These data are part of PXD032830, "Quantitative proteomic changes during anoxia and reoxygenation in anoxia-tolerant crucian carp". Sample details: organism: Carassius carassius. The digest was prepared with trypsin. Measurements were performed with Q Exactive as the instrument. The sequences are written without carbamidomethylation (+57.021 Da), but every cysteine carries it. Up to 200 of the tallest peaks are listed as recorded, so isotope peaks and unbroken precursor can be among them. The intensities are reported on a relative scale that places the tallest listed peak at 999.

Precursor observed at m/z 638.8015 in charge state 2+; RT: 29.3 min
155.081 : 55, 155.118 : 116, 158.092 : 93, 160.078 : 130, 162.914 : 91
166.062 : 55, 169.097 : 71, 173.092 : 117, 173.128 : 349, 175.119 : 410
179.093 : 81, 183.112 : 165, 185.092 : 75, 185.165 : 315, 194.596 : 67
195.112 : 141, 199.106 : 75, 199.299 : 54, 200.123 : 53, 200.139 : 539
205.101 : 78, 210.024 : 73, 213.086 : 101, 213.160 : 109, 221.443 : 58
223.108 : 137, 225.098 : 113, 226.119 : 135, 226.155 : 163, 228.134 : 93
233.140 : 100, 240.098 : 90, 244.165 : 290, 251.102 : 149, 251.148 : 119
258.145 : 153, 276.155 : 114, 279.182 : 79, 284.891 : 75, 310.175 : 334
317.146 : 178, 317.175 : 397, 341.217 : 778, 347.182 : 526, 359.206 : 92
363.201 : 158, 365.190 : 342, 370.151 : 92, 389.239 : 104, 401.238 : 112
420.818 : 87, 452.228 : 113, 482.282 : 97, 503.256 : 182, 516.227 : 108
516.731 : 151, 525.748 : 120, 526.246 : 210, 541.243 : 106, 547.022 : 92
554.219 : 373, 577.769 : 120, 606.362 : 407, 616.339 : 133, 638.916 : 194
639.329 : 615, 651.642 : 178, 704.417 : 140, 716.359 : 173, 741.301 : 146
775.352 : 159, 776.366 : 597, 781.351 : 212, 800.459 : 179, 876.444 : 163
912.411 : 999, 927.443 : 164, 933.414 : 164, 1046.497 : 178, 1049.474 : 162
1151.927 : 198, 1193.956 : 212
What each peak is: {"912.411": "y7", "200.139": "a2", "347.182": "b3-H2O", "365.190": "b3", "310.175": "y2", "781.351": "b7", "1049.474": "y8", "516.731": "y8-NH3^2", "452.228": "b4", "516.227": "y8-H2O^2", "228.134": "b2"}
Proposed peptides:
#1 NLHSAEEWYK, probability 95%
Modifications: none
Elemental formula: C58H81N15O18
Precursor error: +0.0 ppm
Matched intensity: 23%
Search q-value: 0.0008
Stretches of unproven order: N1-L2, A5-E7, Y9-K10